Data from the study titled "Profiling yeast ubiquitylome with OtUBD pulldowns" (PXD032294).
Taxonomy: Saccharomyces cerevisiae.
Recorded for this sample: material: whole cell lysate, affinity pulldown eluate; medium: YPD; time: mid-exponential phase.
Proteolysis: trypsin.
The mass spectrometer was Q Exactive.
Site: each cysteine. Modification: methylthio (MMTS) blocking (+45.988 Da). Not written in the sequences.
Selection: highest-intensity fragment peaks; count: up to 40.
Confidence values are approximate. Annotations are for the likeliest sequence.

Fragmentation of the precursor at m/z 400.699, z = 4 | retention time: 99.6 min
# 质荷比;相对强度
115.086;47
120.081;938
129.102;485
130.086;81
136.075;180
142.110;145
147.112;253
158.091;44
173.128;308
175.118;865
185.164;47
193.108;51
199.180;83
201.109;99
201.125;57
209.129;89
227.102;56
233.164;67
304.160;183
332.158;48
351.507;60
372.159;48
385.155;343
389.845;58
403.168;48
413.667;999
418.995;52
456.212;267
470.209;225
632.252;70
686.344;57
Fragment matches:
mz,ion
120.081,imm. F
158.091,y1-NH3
175.118,y1
201.109,y3++
227.102,int PE
304.160,y2
385.155,b6++
413.667,b7++
470.209,b8++
632.252,b5
Proposed sequence: HMFSEHGLFIPER
How sure: near certain, 99%
Other possibilities: none
Mods: none; Molecular formula: C73H106N20O19S; Monoisotopic mass: 1598.7664 Da; Matched intensity: 60%; Backbone bonds with an ion: 7 of 12; Organism: Saccharomyces cerevisiae; Order not fixed by the main ion series: H1-E5, F9-I10